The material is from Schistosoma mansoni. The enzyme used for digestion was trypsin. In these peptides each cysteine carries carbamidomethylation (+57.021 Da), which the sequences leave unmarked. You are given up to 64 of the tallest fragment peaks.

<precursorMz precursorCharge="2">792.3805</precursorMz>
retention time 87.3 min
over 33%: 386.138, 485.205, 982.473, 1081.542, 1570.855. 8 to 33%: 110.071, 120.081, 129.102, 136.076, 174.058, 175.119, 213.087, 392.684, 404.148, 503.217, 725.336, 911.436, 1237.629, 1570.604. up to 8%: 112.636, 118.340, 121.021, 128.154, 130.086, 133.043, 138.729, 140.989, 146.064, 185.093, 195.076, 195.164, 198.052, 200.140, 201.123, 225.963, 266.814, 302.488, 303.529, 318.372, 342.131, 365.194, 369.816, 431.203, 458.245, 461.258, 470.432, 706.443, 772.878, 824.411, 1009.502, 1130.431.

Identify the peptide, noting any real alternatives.
- [+42.0106]-METVVASVYNSWR: 0.99

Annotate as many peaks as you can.
136.076 imm. Y
146.064 a1
174.058 b1
175.119 y1
201.123 internal TV
386.138 b3-H2O
404.148 b3
431.203 y3-NH3
485.205 b4-H2O
503.217 b4
725.336 y5
824.411 y6
911.436 y7
982.473 y8
1081.542 y9

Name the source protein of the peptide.
Protein CASP (A0A3Q0KFQ7), residues 1 to 13; it is shared, with other genes numbering 1.

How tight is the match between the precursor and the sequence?
Compared with the calculated m/z (792.3798), the error amounts to +0.9 ppm.